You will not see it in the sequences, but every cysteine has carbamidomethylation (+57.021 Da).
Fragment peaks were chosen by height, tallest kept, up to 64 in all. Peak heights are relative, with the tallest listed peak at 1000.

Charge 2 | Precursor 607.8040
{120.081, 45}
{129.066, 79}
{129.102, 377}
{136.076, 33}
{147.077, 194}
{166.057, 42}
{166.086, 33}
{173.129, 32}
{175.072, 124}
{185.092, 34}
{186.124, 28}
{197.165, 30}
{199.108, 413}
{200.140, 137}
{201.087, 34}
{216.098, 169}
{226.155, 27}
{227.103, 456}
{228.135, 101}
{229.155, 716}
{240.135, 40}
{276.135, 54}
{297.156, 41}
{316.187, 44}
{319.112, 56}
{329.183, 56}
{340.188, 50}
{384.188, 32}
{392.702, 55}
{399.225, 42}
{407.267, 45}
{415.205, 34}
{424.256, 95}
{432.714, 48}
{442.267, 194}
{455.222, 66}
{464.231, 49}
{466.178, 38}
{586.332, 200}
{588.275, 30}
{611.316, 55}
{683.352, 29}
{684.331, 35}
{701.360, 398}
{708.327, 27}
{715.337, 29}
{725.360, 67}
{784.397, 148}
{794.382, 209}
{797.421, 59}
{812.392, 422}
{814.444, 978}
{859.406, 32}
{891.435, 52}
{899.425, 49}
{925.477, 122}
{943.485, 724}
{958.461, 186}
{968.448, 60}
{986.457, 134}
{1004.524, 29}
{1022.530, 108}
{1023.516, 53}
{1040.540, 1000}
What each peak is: 229.155 (y2), 316.187 (y3), 586.332 (y5), 701.360 (y6), 814.444 (y7), 943.485 (y8), 1040.540 (y9), 175.072 (b2), 899.425 (b8), 986.457 (b9), 683.352 (y6-H2O), 684.331 (y6-NH3), 797.421 (y7-NH3), 925.477 (y8-H2O), 1022.530 (y9-H2O), 1023.516 (y9-NH3), 384.188 (b7-H2O^2), 968.448 (b9-H2O), 147.077 (a2), 958.461 (a9), 185.092 (internal SP), 199.108 (internal PE-CO), 227.103 (internal PE), 340.188 (internal PEL), 611.316 (internal PELDR), 725.360 (internal PELDRN)
Ranking: {"SSPELDRNSPL": 0.99}
PTMs: none; Intensity explained: 67%; Bond coverage: 7 of 10; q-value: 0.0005; Source protein: sn-1-specific diacylglycerol lipase ABHD11 (abhd-11.2, O45707); Measured neutral mass: 1213.593 Da

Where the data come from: Origin (species): Caenorhabditis elegans. Sample details: strain: syp-4::ha(ie29); gfp::cosa-1(meIs8); genotype: HA-tagged SYP-4, GFP-tagged COSA-1; material: meiotic nuclei from germline; time: young adult (48 hours after L1); medium: peptone-enriched nematode growth medium with E. coli OP50; treatment: bait: anti-HA antibody (SYP-4::HA); extract: anti-HA immunoprecipitation, in-gel digestion. Digestion: chymotrypsin.